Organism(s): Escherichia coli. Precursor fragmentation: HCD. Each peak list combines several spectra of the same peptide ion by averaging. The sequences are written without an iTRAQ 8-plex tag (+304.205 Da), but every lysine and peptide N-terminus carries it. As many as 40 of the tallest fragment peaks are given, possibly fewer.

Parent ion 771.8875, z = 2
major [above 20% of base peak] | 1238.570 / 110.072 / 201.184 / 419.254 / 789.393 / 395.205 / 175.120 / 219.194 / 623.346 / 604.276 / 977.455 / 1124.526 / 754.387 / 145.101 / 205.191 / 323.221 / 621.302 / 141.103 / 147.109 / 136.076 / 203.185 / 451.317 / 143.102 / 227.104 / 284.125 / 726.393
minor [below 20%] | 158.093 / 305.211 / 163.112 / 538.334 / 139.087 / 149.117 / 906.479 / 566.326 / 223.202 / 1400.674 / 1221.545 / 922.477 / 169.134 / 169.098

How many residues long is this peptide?
Residues: 11.

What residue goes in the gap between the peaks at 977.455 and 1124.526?
The distance between the peaks is 147.071, which fits the residue mass of phenylalanine (F), 147.068.

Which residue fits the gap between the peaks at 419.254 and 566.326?
With a residue mass of 147.068, phenylalanine (F) matches the gap of 147.072.

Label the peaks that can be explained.
b1 at 419.254, y7 at 789.393, y3 at 395.205, y1 at 175.120, b3 at 623.346, y5-NH3 at 604.276, y9 at 977.455, y10 at 1124.526, b4 at 754.387, y5 at 621.302, internal PA-CO at 141.103, Imm-Y at 136.076, internal PE at 227.104, internal PEG at 284.125, a4 at 726.393, y1-NH3 at 158.093, tag ion at 305.211, a2 at 538.334, b2 at 566.326, b6 at 922.477, internal PA at 169.098

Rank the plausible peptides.
NFGMPAPEGYR
Reliability: 99%

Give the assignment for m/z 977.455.
m/z 977.455 = y9; the last 9 residues (GMPAPEGYR), charge 1+.